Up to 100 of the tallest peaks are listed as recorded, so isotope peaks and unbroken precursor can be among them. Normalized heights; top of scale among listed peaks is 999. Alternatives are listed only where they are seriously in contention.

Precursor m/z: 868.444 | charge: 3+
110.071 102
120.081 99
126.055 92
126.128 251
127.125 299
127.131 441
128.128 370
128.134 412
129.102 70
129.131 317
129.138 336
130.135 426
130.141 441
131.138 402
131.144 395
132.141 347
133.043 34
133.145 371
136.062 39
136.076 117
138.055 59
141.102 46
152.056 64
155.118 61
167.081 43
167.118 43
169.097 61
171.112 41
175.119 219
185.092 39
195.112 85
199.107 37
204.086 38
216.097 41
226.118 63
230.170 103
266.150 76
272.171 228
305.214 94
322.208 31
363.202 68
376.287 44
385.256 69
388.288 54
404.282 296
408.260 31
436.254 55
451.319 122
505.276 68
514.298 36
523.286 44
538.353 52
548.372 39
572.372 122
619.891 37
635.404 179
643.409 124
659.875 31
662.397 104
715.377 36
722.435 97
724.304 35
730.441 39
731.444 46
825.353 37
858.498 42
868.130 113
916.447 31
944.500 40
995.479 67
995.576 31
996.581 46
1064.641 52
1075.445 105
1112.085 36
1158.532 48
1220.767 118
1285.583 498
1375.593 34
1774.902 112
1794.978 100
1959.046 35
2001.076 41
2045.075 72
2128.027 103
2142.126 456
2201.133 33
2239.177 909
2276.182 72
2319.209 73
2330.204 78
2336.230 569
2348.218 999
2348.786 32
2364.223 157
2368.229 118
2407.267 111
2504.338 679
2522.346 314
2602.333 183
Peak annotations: 175.119 = y1 | 724.304 = y6 | 825.353 = y7 | 1075.445 = y9 | 1285.583 = y11 | 1774.902 = y13 | 944.500 = y14^2 | 2001.076 = y15 | 436.254 = b1 | 659.875 = b6^2 | 505.276 = b2-98 | 731.444 = b4-98 | 1220.767 = b6-98 | 408.260 = a1 | 133.043 = imm C(cam) | 136.076 = imm Y | 305.214 = cleaved tag | 126.128 = reporter | 127.125 = reporter | 127.131 = reporter | 128.128 = reporter | 128.134 = reporter | 129.131 = reporter | 129.138 = reporter | 130.135 = reporter | 130.141 = reporter | 131.138 = reporter | 131.144 = reporter | 132.141 = reporter | 133.145 = reporter
Match: [TMTpro]-MS[Phospho]LLGK[TMTpro]PLSYTSSQSC[Carbamidomethyl]R
ID confidence: 0.99
PTMs: a TMTpro tag on the N-terminus, phosphorylation on S2, a TMTpro tag on K6 and carbamidomethylation on C16 | Molecular formula: C96[13C]14H186N25[15N]4O36PS2 | Share of listed intensity explained: 43% | Protein: Potassium voltage-gated channel subfamily Q member 5 (Kcnq5, F1LY25) | Protein's organism: Rattus norvegicus | Residues whose order the peaks leave open: G5-K6, P7-L8, S9-Y10, S12-C16

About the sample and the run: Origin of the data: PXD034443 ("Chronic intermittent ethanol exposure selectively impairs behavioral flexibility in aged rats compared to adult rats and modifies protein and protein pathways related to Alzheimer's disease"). The sample originates from Rattus norvegicus. Sample details: material: hippocampus; time: young adult (8 weeks old at start); extract: phosphopeptide enrichment; tmt mix: ethanol gavage and water gavage rats; fraction: 10. Proteins were subjected to digestion with trypsin. The experiment used Q Exactive HF as its mass spectrometer.